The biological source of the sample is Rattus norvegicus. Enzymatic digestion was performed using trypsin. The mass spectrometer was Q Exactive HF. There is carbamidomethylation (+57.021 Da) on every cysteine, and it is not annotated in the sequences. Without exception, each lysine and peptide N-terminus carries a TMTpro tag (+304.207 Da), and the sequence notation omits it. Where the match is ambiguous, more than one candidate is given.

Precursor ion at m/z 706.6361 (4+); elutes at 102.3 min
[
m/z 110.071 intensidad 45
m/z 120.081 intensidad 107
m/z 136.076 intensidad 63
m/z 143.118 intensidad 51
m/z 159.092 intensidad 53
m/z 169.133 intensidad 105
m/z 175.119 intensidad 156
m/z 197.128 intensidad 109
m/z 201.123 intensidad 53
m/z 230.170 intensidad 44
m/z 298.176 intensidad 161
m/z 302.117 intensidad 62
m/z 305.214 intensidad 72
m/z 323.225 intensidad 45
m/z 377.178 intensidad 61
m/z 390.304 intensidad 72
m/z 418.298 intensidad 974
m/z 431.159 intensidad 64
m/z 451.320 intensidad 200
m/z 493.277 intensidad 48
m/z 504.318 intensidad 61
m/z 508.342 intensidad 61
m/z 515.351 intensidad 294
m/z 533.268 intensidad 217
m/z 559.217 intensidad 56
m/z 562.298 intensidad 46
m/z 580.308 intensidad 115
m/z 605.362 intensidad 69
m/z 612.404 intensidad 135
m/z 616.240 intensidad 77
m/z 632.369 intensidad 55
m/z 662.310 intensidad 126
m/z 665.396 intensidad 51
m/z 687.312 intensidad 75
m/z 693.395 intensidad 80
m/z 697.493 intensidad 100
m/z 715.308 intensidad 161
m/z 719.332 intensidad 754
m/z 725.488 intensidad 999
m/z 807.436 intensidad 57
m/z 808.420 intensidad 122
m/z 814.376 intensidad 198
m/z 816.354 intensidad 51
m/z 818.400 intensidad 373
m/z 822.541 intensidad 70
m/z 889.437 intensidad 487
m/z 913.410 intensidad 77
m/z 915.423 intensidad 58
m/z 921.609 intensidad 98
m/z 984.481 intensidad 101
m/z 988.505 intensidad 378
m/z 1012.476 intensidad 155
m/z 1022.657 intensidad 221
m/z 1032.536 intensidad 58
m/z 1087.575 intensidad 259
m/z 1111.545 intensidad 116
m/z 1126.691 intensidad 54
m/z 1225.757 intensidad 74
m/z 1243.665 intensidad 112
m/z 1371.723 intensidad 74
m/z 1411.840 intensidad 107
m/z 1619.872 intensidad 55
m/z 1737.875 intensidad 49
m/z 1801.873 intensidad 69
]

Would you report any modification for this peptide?
Yes, list oxidation on M10.

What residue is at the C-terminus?
That is arginine (R).

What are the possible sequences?
#1 LPPLPVTPGM[+15.9949]EGAGVVVAVGEGVSDR 0.98

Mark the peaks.
175.119 -> y1, 377.178 -> y3, 533.268 -> y5, 662.310 -> y6, 719.332 -> y7, 818.400 -> y8, 889.437 -> y9, 988.505 -> y10, 1087.575 -> y11, 1243.665 -> y13, 1371.723 -> y15, 1801.873 -> y19, 418.298 -> b1, 515.351 -> b2, 612.404 -> b3, 725.488 -> b4, 822.541 -> b5, 921.609 -> b6, 1022.657 -> b7, 1737.875 -> y19-CH4SO, 1619.872 -> b14-H2O, 390.304 -> a1, 697.493 -> a4, 169.133 -> int. PV-CO, 197.128 -> int. PV, 201.123 -> int. VT, 298.176 -> int. PVT, 302.117 -> int. PGM[+15.9949], 431.159 -> int. PGM[+15.9949]E, 504.318 -> int. PPLPV, 559.217 -> int. PGM[+15.9949]EGA, 605.362 -> int. PPLPVT, 305.214 -> cleaved tag

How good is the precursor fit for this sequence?
The m/z should be 706.6366 in theory, so the error is -0.7 ppm.

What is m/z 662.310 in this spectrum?
That's y6 at m/z 662.310, in other words the last 6 residues (EGVSDR), charge 1+.